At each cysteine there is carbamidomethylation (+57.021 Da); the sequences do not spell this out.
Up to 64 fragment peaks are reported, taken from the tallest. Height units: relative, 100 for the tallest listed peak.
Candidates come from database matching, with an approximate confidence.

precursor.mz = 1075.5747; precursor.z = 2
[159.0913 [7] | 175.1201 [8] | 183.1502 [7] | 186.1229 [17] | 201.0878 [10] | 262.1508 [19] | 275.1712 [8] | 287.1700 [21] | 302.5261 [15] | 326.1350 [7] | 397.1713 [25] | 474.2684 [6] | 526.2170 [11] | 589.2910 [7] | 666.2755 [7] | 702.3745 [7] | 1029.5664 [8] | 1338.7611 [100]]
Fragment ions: 275.1712 = y3+ +GAK, 474.2684 = y5+ +QA, 589.2910 = y6+ +D, 702.3745 = y7+ +L, 1029.5664 = y10+ +DVI, 1338.7611 = y13+ +PLV, 326.1350 = b3+ +[Gln->pyro-Glu]-QVD, 397.1713 = b4+ +A, 526.2170 = b5+ +E, 666.2755 = b7-H2O+, 186.1229 = internal GK, 201.0878 = internal AE, 287.1700 = internal TGK
Proposed peptide: [Gln->pyro-Glu]-QVDAETGKPLVDVILDQAGAK
Probability: 0.90
PTMs: cyclisation to pyroglutamate on the N-terminus | Calculated mass: 2149.1267 Da | Error: +3.8 ppm | Explained intensity: 81% | Backbone bonds with an ion: 9 of 20 | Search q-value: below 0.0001 | Observed mass: 2149.135 Da | Residues whose order the peaks leave open: Q1-D3, T6-K8, P9-V11, D12-I14, Q17-A18, G19-K21

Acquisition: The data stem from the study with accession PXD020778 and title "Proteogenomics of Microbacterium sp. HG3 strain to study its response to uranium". The sample was obtained from Microbacterium sp. Conditions of this sample: strain: HG3. The digestion used trypsin. MS instrument: Q Exactive HF.